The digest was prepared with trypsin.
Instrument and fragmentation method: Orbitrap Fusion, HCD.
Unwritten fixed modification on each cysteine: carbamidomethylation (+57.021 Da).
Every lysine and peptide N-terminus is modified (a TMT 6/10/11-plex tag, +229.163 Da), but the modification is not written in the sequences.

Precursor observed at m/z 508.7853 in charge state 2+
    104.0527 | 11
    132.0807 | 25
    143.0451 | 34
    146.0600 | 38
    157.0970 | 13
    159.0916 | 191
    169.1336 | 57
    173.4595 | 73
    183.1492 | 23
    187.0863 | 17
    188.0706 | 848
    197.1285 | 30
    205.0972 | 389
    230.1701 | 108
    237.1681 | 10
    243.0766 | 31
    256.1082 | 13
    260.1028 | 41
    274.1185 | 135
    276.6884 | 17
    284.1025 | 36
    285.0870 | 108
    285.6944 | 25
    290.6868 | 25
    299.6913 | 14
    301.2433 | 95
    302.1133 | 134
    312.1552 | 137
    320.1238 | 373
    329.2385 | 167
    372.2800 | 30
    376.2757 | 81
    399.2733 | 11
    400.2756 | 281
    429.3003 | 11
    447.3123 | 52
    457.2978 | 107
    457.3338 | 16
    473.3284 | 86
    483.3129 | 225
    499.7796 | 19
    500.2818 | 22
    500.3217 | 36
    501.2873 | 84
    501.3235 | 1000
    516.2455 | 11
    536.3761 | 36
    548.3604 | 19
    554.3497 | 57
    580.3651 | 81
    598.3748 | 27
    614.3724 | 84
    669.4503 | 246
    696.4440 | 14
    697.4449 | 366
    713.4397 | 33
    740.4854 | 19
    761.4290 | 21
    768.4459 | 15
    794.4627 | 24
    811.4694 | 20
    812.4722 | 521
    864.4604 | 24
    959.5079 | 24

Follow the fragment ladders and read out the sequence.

The precursor at m/z 508.7853, charge 2+, has a neutral mass of 1015.556 Da.

In the y series, reading runs from the C-terminus and begins at water plus a proton (19.018):
y1 205.0972: +186.0794 = W
y2 320.1238: +115.0266 = D
y4 516.2455: +196.1217 = perhaps P + V (order unknown)
Last y ion to MH+: 500.32 = a gap, left open

We read the b series from the N-terminus, starting from a proton (1.007):
b1 329.2385: +328.2312 = V with the terminal +229.16
b2 400.2756: +71.0371 = A
b3 501.3235: +101.0479 = T
b4 598.3748: +97.0513 = P
b5 697.4449: +99.0701 = V
b6 812.4722: +115.0273 = D
From the final b ion to the full peptide (MH+, water subtracted): 186.08 = W

With a calculated mass of 1015.554 Da, VATPVDW is the matched peptide.

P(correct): 99%
Fragment ions:
y1 +W: 205.0972
y2 +D: 320.1238
y4 +PV: 516.2455
b1 +V: 329.2385
b2 +A: 400.2756
b3 +T: 501.3235
b4 +P: 598.3748
b5 +V: 697.4449
b6 +D: 812.4722
y1-H2O: 187.0863
y2-H2O: 302.1133
b3-H2O: 483.3129
b4-H2O: 580.3651
b6-H2O: 794.4627
a1: 301.2433
a2: 372.2800
a3: 473.3284
a5: 669.4503
parent-H2O^2: 499.7796
int(PV-CO): 169.1336
int(PV): 197.1285
int(PVD): 312.1552
imm(W): 159.0916
intact tag: 230.1701
parent-H2O^2 isotope: 500.2818